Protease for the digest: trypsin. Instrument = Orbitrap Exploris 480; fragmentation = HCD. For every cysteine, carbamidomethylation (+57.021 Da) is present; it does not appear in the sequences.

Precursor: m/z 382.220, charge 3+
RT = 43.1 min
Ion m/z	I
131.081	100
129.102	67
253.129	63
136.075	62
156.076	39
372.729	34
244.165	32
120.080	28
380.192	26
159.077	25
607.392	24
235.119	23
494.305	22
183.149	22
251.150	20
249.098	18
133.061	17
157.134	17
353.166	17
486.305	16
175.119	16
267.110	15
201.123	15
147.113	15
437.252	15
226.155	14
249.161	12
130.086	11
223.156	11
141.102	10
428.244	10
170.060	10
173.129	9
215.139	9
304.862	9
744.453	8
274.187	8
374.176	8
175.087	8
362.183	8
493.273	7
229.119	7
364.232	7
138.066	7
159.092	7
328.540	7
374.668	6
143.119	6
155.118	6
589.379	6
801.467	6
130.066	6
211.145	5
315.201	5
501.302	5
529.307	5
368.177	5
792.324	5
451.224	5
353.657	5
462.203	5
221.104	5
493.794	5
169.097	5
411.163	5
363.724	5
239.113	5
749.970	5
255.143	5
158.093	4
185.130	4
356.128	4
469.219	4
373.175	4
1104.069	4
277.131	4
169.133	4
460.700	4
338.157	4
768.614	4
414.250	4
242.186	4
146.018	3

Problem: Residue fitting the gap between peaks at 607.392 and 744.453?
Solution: A difference of 137.061 is observed; it matches histidine (H), residue mass 137.059.

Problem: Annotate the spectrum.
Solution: a2 at 131.081; y1-H2O at 138.066; y1 at 156.076; b2 at 159.077; y2-H2O at 235.119; a3 at 244.165; y2 at 253.129; internal-IEH-H2O at 362.183; internal-HLL at 364.232; y6++ at 372.729; internal-IEH at 380.192; y7-H2O++ at 428.244; y7++ at 437.252; internal-IEHL at 493.273; y8++ at 493.794; y4 at 494.305; y9++ at 529.307; y5 at 607.392; y6 at 744.453

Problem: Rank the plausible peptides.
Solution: SAIEHLLKPH
Conf.: 0.99
Alternative assignments: none found

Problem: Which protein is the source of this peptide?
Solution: Pirin family protein (Rmet_0273, Q1LRR7), residues 2 to 11.

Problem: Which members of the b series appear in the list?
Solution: b2.

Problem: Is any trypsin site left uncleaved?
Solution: No.

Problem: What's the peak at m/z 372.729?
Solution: m/z 372.729 corresponds to y6++, i.e. the last 6 residues (HLLKPH), charge 2+.